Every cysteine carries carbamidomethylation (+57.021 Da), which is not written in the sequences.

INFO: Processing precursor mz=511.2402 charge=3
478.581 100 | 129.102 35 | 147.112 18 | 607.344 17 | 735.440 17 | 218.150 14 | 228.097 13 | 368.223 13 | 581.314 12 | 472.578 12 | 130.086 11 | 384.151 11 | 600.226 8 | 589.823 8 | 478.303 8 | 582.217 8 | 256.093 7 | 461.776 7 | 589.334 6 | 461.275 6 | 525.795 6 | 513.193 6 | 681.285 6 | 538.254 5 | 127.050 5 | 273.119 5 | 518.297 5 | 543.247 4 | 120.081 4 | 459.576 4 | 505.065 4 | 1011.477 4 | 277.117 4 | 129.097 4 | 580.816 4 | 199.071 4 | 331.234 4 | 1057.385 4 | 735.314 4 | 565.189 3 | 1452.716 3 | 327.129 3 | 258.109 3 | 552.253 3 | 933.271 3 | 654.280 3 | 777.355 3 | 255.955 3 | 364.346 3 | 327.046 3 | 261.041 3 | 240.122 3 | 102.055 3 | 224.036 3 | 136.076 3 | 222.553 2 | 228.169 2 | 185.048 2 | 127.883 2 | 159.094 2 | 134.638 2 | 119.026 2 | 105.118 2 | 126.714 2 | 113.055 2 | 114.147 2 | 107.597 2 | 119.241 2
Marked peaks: 147.112 [y1] | 218.150 [y2] | 331.234 [y3] | 478.303 [y4] | 607.344 [y5] | 735.440 [y6] | 368.223 [y6 2+] | 461.275 [y8 2+] | 525.795 [y9 2+] | 589.823 [y10 2+] | 129.102 [y1-H2O] | 130.086 [y1-NH3] | 589.334 [y5-H2O] | 580.816 [y10-H2O 2+] | 581.314 [y10-NH3 2+] | 127.050 [b2-H3PO4] | 256.093 [b3-H3PO4] | 384.151 [b4-H3PO4] | 513.193 [b5-H3PO4] | 600.226 [b6-H3PO4] | 552.253 [b10-H3PO4 2+] | 478.581 [precursor-H3PO4 3+] | 228.169 [internal VK] | 258.109 [internal EQ] | 277.117 [internal EF] | 518.297 [internal KEFL] | 102.055 [E immonium] | 120.081 [F immonium] | 461.776 [y8 2+ M+1]
Possible identities:
#1 GS(+79.97)EQESVKEFLAK [99%]
Monoisotopic mass: 1530.6967 Da
Mass error: +1.3 ppm

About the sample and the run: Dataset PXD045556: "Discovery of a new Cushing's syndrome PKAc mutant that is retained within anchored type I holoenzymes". Species listed for the study: Escherichia coli and Homo sapiens. Sample conditions: material: purified recombinant PKA catalytic subunit; genotype: wild type PKAc; method: nano-LC C18, Orbitrap Fusion, HCD DDA.